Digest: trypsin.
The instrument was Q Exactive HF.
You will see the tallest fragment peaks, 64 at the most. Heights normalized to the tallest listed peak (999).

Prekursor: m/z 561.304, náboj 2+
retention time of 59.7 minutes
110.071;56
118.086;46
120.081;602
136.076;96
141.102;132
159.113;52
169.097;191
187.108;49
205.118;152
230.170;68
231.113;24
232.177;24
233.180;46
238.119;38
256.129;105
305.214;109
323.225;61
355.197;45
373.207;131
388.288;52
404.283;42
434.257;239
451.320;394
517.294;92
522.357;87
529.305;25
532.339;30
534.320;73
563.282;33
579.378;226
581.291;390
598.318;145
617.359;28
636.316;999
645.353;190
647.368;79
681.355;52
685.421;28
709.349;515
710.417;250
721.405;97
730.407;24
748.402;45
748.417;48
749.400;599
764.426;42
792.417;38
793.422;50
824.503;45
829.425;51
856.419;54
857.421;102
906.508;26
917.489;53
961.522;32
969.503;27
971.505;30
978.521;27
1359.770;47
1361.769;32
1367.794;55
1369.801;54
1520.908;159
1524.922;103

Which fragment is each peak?
mz,ion
118.086,y1
205.118,y2
373.207,y4
434.257,b1
636.316,b3
749.400,b4
917.489,b6
187.108,y2-H2O
355.197,y4-H2O
721.405,a4
238.119,internal PAS-H2O
256.129,internal PAS
305.214,whole tag

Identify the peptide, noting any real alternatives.
1. [+304.2071]-ESDIPASV | 0.95
Apparently also in the isolation window: [+304.2071]-EM[+15.9949]QFLMQK[+304.2071] [z=3] - y1 451.320, y2 579.378, b2 581.291, b3 709.349, y3 710.417, b4 856.419, b5 969.503